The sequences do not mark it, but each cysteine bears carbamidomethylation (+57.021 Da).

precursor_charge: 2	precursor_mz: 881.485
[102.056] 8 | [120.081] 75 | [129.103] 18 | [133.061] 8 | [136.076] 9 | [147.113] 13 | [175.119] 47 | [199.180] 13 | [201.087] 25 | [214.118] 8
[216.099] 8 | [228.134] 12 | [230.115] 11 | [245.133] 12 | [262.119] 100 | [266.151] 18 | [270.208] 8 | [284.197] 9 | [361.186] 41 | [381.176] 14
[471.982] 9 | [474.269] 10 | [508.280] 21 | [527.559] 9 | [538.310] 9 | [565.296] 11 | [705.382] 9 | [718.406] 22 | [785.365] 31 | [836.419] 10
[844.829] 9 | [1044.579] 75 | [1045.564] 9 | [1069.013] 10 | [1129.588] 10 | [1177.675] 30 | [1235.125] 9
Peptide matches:
1. FNVLMLPTLMLVENK - very likely
Mods: none; Elemental formula: C81H136N18O21S2; Cleavages seen: 5 of 14; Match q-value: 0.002; Source protein: ATP binding protein-like protein (Tb11.01.7830, Q381H0); Observed mass: 1760.955 Da; Residues whose order the peaks leave open: F1-N2, M5-L6, P7-N14
Marked peaks:
[102.056] 8 immonium E | [120.081] 75 immonium F | [129.103] 18 y1-H2O+ | [133.061] 8 unknown | [136.076] 9 unknown | [147.113] 13 y1+ | [175.119] 47 unknown | [199.180] 13 unknown | [201.087] 25 unknown | [214.118] 8 NV internal
[216.099] 8 unknown | [228.134] 12 unknown | [230.115] 11 unknown | [245.133] 12 LM internal | [262.119] 100 b2+ | [266.151] 18 unknown | [270.208] 8 unknown | [284.197] 9 unknown | [361.186] 41 b3+ | [381.176] 14 unknown
[471.982] 9 unknown | [474.269] 10 b4+ | [508.280] 21 unknown | [527.559] 9 unknown | [538.310] 9 unknown | [565.296] 11 unknown | [705.382] 9 unknown | [718.406] 22 b6+ | [785.365] 31 unknown | [836.419] 10 unknown
[844.829] 9 unknown | [1044.579] 75 y9+ | [1045.564] 9 unknown | [1069.013] 10 unknown | [1129.588] 10 unknown | [1177.675] 30 unknown | [1235.125] 9 unknown

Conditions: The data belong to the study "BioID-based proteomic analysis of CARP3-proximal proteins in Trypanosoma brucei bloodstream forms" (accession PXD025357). This sample is of Trypanosoma brucei origin. Digest: trypsin. Which instrument? Q Exactive. Multiply charged fragments may be listed at their singly charged m/z, since the data were charge-deconvoluted.